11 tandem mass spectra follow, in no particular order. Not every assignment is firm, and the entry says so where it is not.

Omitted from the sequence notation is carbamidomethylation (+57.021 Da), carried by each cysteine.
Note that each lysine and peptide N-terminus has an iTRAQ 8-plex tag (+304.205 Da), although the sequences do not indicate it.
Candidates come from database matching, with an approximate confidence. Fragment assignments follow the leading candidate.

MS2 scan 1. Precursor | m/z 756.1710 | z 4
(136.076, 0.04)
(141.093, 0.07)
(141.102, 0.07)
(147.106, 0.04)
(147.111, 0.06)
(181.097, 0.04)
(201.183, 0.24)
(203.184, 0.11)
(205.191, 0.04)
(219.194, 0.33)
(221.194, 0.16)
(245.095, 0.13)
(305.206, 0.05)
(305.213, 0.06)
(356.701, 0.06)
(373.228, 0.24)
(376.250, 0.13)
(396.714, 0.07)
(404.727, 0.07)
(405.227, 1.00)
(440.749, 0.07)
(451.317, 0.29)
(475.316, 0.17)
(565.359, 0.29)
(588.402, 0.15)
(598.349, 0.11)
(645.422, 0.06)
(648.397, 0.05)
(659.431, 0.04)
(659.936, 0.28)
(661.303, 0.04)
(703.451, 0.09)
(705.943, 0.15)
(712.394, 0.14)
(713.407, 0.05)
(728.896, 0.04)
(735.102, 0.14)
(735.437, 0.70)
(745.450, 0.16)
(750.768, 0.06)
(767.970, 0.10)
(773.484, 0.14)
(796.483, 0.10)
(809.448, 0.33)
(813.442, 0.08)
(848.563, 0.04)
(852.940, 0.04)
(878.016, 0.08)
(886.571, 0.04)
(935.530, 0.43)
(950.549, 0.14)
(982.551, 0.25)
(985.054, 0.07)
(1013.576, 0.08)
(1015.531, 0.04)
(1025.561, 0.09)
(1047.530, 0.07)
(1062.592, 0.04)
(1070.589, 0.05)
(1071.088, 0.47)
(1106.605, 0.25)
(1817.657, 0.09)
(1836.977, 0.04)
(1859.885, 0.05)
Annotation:
451.317  y1 +K
565.359  y2 +N
712.394  y3 +M[Oxidation]
356.701  y3 2+
809.448  y4 +P
405.227  y4 2+
440.749  y5 2+ +A
376.250  b1 +A
475.316  b2 +V
588.402  b3 +L
645.422  b4 +G
773.484  b5 +Q
886.571  b6 +L
659.936  b7 2+ +K
703.451  b8 2+ +S
767.970  b9 2+ +E
796.483  b10 2+ +G
878.016  b11 2+ +Y
935.530  b12 2+ +D
985.054  b13 2+ +V
1013.576  b14 2+ +G
1071.088  b15 2+ +D
1106.605  b16 2+ +A
648.397  y3-CH4SO
745.450  y4-CH4SO
373.228  y4-CH4SO 2+
396.714  y4-NH3 2+
245.095  internal PM[Oxidation]
136.076  imm Y
305.213  cleaved tag
713.407  y3 13C
Rank 1: AVLGQLKSEGYDVGDAPM[Oxidation]NK as its M+1 isotope (99%)

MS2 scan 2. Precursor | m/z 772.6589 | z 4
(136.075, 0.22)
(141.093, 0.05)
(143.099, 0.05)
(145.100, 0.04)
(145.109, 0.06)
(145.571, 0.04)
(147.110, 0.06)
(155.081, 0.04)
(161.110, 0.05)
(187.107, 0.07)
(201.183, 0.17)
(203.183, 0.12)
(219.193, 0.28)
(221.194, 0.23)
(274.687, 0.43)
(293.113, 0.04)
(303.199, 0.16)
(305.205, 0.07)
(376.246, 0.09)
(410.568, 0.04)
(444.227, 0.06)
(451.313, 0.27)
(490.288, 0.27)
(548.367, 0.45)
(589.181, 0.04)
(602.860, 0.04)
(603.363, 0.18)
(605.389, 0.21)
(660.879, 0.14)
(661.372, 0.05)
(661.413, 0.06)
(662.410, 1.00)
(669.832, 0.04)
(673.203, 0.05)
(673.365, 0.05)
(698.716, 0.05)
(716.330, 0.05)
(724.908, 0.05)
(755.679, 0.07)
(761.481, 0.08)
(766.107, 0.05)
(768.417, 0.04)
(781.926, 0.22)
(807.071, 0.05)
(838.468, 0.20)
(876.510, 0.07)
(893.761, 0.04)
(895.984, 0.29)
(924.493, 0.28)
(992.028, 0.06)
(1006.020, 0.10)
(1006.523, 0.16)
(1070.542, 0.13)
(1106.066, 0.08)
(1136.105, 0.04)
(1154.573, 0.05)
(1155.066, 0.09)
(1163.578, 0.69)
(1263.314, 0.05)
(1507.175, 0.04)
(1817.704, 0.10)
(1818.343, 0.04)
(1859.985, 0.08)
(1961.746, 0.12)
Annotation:
451.313  y1 +K
548.367  y2 +P
274.687  y2 2+
605.389  y3 +G
303.199  y3 2+
662.410  y4 +G
761.481  y5 +V
876.510  y6 +D
376.246  b1 +A
490.288  b2 +N
603.363  b5 2+ +PWK
660.879  b6 2+ +D
724.908  b7 2+ +Q
781.926  b8 2+ +N
838.468  b9 2+ +I
895.984  b10 2+ +D
924.493  b11 2+ +G
1006.020  b12 2+ +Y
1070.542  b13 2+ +E
1106.066  b14 2+ +A
1163.578  b15 2+ +D
1154.573  b15-H2O 2+
1155.066  b15-NH3 2+
155.081  internal GP
293.113  internal YE
136.075  imm Y
661.372  b6 2+ 13C
1006.523  b12 2+ 13C
Rank 1: ANPWKDQNIDGYEADVGGPK as its M+1 isotope (99%)

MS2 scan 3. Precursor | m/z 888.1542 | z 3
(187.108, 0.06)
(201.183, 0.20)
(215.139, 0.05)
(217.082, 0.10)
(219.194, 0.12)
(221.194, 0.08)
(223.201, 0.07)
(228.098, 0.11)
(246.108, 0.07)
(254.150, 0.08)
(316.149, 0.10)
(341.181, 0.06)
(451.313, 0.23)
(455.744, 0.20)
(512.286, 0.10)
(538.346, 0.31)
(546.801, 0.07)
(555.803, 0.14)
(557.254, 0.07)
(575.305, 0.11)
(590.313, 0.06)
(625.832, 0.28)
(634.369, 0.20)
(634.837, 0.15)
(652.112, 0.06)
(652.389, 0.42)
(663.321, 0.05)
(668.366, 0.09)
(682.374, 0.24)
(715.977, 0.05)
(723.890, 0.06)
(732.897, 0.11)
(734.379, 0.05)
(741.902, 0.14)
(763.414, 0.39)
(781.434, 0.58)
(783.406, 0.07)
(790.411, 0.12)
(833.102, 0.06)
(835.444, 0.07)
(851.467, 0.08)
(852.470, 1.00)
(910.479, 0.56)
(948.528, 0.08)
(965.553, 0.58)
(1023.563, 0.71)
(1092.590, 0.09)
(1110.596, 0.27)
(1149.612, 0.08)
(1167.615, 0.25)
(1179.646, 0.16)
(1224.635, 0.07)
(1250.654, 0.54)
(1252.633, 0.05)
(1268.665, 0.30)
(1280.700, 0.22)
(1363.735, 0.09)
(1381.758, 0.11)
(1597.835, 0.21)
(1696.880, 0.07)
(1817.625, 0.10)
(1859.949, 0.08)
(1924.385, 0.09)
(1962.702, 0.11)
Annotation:
451.313  y1 +K
538.346  y2 +S
652.389  y3 +N
781.434  y4 +E
852.470  y5 +A
965.553  y6 +L
1179.646  y8 +DV
1280.700  y9 +T
634.369  b3 +TLD
763.414  b4 +E
910.479  b5 +F
1023.563  b6 +L
1110.596  b7 +S
1167.615  b8 +G
1268.665  b9 +T
1381.758  b10 +I
1597.835  b12 +TD
1696.880  b13 +V
835.444  y5-NH3
948.528  y6-NH3
1092.590  b7-H2O
1149.612  b8-H2O
1250.654  b9-H2O
1363.735  b10-H2O
215.139  internal TI
217.082  internal TD
228.098  internal SGT-H2O
246.108  internal SGT
316.149  internal TDV
Rank 1: TLDEFLSGTITDVLAENSK as its M+1 isotope (99%)

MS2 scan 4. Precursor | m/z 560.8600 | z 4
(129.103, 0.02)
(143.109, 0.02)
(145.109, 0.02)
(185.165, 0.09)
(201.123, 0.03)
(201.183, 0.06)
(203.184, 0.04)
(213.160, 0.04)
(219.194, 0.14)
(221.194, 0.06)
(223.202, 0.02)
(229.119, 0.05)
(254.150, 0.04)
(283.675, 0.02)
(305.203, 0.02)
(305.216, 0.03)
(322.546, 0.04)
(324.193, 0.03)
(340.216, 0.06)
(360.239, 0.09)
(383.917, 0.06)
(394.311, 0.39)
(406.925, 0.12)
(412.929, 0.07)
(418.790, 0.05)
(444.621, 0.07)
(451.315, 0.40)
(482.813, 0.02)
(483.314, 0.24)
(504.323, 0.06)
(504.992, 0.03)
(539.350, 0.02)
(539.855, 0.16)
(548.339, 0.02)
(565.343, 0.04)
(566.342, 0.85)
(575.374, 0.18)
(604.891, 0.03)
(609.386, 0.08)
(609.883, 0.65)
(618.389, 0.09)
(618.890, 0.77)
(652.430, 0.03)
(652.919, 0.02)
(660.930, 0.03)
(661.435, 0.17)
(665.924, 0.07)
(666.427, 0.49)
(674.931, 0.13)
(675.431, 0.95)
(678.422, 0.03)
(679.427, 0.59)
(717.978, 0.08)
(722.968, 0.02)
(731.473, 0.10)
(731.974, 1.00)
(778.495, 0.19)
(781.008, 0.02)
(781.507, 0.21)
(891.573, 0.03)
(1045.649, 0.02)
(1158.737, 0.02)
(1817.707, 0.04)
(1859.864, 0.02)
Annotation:
451.315  y1 +K
566.342  y2 +D
283.675  y2 2+
679.427  y3 +L
340.216  y3 2+
778.495  y4 +V
891.573  y5 +L
418.790  b2 2+ +VK
483.314  b3 2+ +E
539.855  b4 2+ +I
575.374  b5 2+ +A
618.890  b6 2+ +S
675.431  b7 2+ +L
731.974  b8 2+ +L
781.507  b9 2+ +V
548.339  y2-H2O
609.883  b6-H2O 2+
666.427  b7-H2O 2+
722.968  b8-H2O 2+
185.165  internal LV-CO
201.123  internal SL
213.160  internal LV
229.119  internal LD
305.216  cleaved tag
Rank 1: VKEIASLLVLDK (99%)

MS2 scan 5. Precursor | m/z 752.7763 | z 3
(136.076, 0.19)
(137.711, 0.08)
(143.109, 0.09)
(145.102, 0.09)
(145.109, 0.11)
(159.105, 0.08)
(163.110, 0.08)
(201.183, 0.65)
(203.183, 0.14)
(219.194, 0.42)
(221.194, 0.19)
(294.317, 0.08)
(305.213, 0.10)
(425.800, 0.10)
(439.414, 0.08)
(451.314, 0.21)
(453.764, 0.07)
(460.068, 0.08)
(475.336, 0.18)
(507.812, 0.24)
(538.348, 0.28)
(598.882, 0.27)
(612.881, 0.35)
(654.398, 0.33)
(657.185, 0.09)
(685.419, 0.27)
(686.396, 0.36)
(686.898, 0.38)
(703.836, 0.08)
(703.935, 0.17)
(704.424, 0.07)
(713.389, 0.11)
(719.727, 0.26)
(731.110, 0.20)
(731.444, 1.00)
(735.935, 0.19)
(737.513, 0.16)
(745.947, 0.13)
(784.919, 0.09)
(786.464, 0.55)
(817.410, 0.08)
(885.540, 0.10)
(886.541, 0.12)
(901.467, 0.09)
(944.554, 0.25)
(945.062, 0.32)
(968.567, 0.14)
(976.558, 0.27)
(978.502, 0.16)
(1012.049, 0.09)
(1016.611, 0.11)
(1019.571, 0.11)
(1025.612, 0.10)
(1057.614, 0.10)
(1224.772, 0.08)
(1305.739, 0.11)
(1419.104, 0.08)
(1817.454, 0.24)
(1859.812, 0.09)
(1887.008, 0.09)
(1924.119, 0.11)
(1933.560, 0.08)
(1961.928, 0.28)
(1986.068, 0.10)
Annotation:
451.314  y1 +K
538.348  y2 +S
685.419  y3 +F
786.464  y4 +T
885.540  y5 +V
737.513  b1 +K
507.812  b4 2+ +YGG
1224.772  b6 +PI
612.881  b6 2+
686.396  b7 2+ +M[Oxidation]
735.935  b8 2+ +V
968.567  y6-CH4SO
731.444  p-CH4SO 3+
136.076  imm Y
305.213  cleaved tag
686.898  b7 2+ 13C
Rank 1: KYGGPIM[Oxidation]VTFSK (98%)

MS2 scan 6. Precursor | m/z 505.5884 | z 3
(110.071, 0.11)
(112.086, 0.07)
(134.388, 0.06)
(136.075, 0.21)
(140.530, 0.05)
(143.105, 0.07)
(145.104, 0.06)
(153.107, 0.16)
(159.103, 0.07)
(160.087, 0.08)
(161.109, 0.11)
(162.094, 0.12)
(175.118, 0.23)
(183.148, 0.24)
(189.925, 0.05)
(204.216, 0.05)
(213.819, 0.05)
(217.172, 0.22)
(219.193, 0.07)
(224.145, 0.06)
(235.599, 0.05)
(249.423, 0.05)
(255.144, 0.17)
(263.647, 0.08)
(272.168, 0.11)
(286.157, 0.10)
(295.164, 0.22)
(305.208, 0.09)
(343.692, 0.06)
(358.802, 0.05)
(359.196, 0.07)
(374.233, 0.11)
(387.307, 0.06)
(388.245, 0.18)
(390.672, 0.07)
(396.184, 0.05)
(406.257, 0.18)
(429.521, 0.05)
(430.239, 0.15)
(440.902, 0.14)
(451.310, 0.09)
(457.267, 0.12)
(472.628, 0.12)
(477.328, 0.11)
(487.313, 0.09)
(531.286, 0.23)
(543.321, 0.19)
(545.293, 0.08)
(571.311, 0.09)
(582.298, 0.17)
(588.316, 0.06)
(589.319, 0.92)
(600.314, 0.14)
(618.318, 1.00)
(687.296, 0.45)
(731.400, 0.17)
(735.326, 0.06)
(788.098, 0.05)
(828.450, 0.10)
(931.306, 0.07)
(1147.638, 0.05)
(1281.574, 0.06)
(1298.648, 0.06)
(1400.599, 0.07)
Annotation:
175.118  y1 +R
272.168  y2 +P
430.239  y4 +AS
531.286  y5 +T
618.318  y6 +S
731.400  y7 +L
828.450  y8 +P
687.296  b3 +S[Phospho]TN
255.144  y2-NH3
589.319  b3-H3PO4
112.086  imm R-NH3
305.208  cleaved tag
Rank 1: S[Phospho]TNPLSTASPR (75%); else ST[Phospho]NPLSTASPR (25%)
The fragments leave the site open.

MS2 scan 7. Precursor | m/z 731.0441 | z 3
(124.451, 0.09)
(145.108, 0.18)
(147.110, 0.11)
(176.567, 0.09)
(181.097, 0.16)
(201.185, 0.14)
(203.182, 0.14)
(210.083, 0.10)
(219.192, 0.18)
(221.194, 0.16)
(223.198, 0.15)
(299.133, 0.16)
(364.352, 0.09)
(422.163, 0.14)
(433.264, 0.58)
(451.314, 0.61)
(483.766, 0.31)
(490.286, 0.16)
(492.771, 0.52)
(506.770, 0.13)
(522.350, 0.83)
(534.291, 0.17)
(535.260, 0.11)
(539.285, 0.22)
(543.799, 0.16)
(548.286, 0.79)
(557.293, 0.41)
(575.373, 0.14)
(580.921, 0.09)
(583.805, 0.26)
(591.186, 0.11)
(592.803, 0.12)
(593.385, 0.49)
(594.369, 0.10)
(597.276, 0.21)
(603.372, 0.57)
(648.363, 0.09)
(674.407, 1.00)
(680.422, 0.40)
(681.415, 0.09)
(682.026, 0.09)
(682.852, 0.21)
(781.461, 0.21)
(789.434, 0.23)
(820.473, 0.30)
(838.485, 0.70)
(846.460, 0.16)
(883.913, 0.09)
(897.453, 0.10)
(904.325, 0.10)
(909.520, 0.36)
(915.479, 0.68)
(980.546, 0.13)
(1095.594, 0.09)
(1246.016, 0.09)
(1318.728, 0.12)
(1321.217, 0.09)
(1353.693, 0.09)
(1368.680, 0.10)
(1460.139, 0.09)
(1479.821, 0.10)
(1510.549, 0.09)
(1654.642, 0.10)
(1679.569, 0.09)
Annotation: nothing assigned
Rank 1: not identified

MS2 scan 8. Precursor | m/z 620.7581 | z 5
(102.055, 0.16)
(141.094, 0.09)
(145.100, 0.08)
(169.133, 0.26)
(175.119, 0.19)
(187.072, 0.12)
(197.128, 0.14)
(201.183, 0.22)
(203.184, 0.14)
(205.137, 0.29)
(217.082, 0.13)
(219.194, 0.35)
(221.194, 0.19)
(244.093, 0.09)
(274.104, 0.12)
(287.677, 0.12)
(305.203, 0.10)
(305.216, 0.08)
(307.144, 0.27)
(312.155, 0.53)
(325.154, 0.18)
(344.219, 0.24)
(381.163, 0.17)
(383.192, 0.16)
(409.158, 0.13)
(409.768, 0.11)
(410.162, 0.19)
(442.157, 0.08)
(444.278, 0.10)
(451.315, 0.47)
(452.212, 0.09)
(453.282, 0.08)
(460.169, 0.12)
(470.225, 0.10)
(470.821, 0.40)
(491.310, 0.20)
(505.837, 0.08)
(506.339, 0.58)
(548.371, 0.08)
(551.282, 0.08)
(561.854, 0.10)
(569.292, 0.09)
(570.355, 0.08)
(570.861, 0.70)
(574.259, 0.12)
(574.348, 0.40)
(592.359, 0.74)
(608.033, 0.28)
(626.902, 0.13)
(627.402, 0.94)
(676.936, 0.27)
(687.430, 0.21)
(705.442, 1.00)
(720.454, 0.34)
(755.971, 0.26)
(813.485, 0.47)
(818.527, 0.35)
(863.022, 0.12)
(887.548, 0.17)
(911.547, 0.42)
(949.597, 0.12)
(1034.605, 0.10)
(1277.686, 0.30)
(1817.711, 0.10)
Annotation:
451.315  y1 +K
470.821  y3 2+ +GK
506.339  y4 2+ +A
570.861  y5 2+ +E
627.402  y6 2+ +I
676.936  y7 2+ +V
720.454  y8 2+ +S
755.971  y9 2+ +A
813.485  y10 2+ +D
863.022  y11 2+ +V
911.547  y12 2+ +P
608.033  y12 3+
491.310  b2 +SV
592.359  b3 +T
705.442  b4 +I
818.527  b5 +L
1034.605  b7 +SE
1277.686  b10 +GGE
561.854  y5-H2O 2+
574.348  b3-H2O
687.430  b4-H2O
887.548  b6-H2O
169.133  internal PV-CO
187.072  internal EG
197.128  internal PV
217.082  internal SE
244.093  internal EGG
274.104  internal SEG
312.155  internal PVD
383.192  internal GEPV
470.225  internal PVDAS
569.292  internal PVDASV
102.055  imm E
305.216  cleaved tag
Rank 1: SVTILSEGGEPVDASVIEAGKK as its M+1 isotope (99%)

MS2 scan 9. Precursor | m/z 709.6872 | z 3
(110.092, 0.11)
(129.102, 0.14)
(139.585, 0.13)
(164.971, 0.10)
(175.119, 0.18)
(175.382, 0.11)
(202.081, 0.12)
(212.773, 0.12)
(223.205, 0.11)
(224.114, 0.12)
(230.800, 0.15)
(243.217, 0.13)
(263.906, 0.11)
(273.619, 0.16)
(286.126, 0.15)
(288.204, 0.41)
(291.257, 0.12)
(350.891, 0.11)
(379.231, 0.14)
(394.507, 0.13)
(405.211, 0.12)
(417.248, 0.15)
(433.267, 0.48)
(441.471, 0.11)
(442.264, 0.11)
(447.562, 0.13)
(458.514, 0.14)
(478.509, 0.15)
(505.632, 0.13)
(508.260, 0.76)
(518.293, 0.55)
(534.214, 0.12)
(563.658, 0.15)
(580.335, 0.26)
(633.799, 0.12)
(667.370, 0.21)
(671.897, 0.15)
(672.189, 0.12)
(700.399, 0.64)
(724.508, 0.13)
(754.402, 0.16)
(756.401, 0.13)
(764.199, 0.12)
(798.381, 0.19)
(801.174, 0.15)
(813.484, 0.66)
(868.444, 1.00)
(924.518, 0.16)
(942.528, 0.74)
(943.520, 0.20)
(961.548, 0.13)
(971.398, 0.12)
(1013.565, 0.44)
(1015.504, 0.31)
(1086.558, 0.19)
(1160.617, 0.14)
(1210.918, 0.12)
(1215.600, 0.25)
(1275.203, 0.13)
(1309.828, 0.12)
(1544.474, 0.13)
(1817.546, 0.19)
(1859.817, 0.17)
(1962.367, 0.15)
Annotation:
175.119  y1 +R
288.204  y2 +L
417.248  y3 +E
518.293  y4 +T
798.381  y6 +S[Phospho]I
433.267  b1 +Q
580.335  b2 +F
667.370  b3 +S
754.402  b4 +S
868.444  b5 +N
1015.504  b6 +F
1086.558  b7 +A
1215.600  b8 +E
700.399  y6-H3PO4
813.484  y7-H3PO4
942.528  y8-H3PO4
1013.565  y9-H3PO4
1160.617  y10-H3PO4
202.081  internal SN
943.520  y8-H3PO4 13C
Rank 1: QFSSNFAELS[Phospho]ITELR as its M+1 isotope (95%)

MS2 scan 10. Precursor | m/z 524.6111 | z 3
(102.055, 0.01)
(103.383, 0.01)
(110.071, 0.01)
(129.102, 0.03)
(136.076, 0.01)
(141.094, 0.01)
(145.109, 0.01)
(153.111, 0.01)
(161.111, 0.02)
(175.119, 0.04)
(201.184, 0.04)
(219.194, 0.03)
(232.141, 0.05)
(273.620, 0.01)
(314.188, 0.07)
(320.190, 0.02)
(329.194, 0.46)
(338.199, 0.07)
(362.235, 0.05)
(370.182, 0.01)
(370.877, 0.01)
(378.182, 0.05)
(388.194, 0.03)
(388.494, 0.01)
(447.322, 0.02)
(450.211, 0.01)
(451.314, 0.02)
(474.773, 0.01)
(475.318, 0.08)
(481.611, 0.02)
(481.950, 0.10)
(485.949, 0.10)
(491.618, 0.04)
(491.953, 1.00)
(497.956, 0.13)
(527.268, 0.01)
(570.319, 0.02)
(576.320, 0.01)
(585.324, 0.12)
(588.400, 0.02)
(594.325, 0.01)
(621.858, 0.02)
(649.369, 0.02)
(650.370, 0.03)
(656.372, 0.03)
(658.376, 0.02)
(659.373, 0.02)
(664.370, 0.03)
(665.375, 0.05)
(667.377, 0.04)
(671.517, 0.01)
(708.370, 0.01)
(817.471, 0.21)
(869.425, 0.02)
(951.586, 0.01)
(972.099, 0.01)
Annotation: nothing assigned
Rank 1: unknown

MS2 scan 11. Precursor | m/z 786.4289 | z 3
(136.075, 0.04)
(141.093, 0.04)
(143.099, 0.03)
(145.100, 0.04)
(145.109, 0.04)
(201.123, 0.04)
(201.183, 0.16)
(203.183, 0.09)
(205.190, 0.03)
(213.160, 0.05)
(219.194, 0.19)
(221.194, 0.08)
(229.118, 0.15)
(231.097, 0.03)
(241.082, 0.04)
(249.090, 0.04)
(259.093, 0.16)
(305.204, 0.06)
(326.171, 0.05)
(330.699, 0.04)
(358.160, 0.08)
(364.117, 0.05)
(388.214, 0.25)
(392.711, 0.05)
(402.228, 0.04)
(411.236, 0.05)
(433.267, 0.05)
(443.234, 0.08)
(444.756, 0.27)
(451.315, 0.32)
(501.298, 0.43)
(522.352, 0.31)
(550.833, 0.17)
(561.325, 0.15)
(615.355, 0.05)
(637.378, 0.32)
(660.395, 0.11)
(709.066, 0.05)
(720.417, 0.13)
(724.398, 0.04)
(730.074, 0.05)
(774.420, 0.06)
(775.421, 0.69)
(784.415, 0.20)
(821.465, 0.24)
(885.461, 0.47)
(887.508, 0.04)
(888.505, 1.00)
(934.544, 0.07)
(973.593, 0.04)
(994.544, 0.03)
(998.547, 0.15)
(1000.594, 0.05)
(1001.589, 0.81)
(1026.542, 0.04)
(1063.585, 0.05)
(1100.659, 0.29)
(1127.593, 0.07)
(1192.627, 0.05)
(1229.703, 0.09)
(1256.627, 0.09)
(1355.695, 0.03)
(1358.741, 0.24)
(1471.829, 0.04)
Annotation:
451.315  y1 +K
522.352  y2 +A
637.378  y3 +D
784.415  y4 +M[Oxidation]
392.711  y4 2+
885.461  y5 +T
443.234  y5 2+
998.547  y6 +I
1127.593  y7 +E
1256.627  y8 +E
1355.695  y9 +V
433.267  b2 +GA
561.325  b3 +Q
660.395  b4 +V
775.421  b5 +D
888.505  b6 +L
1001.589  b7 +L
1100.659  b8 +V
1229.703  b9 +E
1358.741  b10 +E
1471.829  b11 +I
720.417  y4-CH4SO
821.465  y5-CH4SO
411.236  y5-CH4SO 2+
934.544  y6-CH4SO
1063.585  y7-CH4SO
1192.627  y8-CH4SO
973.593  a7
201.123  internal DL-CO
213.160  internal LV
229.118  internal DL
231.097  internal EE-CO
241.082  internal EE-H2O
249.090  internal TM[Oxidation]
259.093  internal EE
358.160  internal VEE
364.117  internal TM[Oxidation]D
Rank 1: GAQVDLLVEEITM[Oxidation]DAK as its M+1 isotope (99%)

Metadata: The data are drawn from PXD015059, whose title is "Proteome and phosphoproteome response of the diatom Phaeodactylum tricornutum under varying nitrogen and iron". In terms of species, the sample is from Phaeodactylum tricornutum. Spectra from LTQ Orbitrap Velos.